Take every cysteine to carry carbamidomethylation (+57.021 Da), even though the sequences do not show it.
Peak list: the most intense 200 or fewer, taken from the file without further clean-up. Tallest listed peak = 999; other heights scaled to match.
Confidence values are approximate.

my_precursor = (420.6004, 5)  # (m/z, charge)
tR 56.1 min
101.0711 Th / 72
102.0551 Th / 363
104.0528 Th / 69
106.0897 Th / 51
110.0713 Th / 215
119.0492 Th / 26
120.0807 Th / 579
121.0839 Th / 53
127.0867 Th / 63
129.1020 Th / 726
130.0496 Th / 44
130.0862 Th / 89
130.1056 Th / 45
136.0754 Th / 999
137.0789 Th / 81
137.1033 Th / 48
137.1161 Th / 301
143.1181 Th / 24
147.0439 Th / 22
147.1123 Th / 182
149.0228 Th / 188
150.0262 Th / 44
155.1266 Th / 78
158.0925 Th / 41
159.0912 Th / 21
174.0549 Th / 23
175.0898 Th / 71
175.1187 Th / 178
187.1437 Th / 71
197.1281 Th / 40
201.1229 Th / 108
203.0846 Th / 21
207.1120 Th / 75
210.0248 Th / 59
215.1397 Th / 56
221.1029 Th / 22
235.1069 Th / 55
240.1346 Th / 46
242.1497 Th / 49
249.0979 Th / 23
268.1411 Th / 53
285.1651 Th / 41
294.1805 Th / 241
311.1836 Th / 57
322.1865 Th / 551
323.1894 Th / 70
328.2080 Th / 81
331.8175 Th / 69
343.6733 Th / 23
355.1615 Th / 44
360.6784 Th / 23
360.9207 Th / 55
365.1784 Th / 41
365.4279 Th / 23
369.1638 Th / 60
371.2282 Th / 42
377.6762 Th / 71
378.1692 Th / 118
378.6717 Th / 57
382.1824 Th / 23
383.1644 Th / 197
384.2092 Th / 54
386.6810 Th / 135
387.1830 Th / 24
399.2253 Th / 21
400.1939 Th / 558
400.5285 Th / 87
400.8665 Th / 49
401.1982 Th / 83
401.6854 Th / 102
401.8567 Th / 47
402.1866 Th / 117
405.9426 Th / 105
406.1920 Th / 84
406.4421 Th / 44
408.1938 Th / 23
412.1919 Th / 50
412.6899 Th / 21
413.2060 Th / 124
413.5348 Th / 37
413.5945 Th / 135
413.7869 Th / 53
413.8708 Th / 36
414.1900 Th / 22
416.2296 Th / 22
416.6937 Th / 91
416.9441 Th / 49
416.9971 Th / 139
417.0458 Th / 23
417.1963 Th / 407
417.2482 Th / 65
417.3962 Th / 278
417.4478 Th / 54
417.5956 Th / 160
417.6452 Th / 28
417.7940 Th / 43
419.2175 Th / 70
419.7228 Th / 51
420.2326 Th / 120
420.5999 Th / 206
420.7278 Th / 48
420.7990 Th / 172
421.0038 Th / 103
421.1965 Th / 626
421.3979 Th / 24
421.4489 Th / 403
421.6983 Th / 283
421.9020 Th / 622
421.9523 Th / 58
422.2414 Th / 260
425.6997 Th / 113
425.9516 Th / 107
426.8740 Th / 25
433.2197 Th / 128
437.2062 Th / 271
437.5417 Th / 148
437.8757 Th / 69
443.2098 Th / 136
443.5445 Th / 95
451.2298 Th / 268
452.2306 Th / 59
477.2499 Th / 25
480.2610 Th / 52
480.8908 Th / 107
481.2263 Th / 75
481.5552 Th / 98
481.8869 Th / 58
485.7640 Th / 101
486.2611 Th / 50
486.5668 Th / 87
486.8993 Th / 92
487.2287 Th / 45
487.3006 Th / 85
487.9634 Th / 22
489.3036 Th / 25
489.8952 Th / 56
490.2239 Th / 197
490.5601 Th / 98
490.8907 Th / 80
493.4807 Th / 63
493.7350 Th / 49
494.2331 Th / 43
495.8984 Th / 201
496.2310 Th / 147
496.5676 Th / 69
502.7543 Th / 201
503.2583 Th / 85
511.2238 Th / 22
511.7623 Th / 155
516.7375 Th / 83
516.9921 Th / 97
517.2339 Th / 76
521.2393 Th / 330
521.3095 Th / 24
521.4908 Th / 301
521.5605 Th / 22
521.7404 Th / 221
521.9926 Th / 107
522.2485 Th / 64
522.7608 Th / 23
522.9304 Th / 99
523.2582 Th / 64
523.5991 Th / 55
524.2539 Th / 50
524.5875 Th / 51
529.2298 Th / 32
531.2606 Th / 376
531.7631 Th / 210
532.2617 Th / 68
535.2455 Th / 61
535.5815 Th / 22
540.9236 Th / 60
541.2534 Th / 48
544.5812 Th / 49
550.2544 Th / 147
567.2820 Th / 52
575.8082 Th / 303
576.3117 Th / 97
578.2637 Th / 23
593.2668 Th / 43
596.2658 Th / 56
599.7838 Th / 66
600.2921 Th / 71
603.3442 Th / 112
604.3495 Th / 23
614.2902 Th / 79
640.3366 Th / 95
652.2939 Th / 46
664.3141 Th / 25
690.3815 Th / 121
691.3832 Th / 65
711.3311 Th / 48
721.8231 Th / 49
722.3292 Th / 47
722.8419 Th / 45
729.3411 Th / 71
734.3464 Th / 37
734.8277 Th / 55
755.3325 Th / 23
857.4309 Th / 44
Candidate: QRDEKDEHGRAYYEFR (confidence 99%)
PTMs: none
Chemical formula: C90H131N29O30
Theoretical neutral mass: 2097.9617 Da
Precursor mass error: +1.9 ppm
Bonds covered: 12 of 15
Observed mass: 2097.966 Da
Annotation: 175.12 is y1, 322.19 is y2, 451.23 is y3, 614.29 is y4, 502.75 is y7^2, 531.26 is y8^2, 599.78 is y9^2, 664.31 is y10^2, 443.21 is y10^3, 721.82 is y11^2, 481.56 is y11^3, 524.25 is y12^3, 285.17 is b2, 400.19 is b3, 529.23 is b4, 386.68 is b6^2, 495.90 is b12^3, 550.25 is b13^3, 593.27 is b14^3, 158.09 is y1-NH3, 433.22 is y3-H2O, 268.14 is b2-NH3, 382.18 is b3-H2O, 383.16 is b3-NH3, 511.22 is b4-H2O, 755.33 is b6-NH3, 377.68 is b6-H2O^2, 378.17 is b6-NH3^2, 734.35 is b12-H2O^2, 734.83 is b12-NH3^2, 101.07 is a1, 417.00 is p-H2O^5, 417.20 is p-NH3^5, 420.60 is p^5, 207.11 is internal-AY-CO, 235.11 is internal-AY, 102.06 is imm. E, 110.07 is imm. H, 120.08 is imm. F, 136.08 is imm. Y, 121.08 is imm. F iso1, 137.08 is imm. Y iso1, 323.19 is y2 iso1, 378.67 is b6-NH3^2 iso1, 387.18 is b6^2 iso1, 401.20 is b3 iso1, 417.40 is p-NH3^5 iso1, 417.60 is p-NH3^5 iso2, 417.79 is p-NH3^5 iso3, 420.80 is p^5 iso1, 421.00 is p^5 iso2, 443.54 is y10^3 iso1, 452.23 is y3 iso1, 481.89 is y11^3 iso1, 496.23 is b12^3 iso1, 496.57 is b12^3 iso2, 503.26 is y7^2 iso1, 524.59 is y12^3 iso1, 531.76 is y8^2 iso1, 532.26 is y8^2 iso2, 722.33 is y11^2 iso1

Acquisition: Material from Homo sapiens was analysed. The sample: material: prostate tissue (FFPE radical prostatectomy); extract: whole cell protein extract, SAX fractionated; method: Super-SILAC spike-in reference, Q Exactive. Digest: trypsin. Method used for fragmentation: HCD.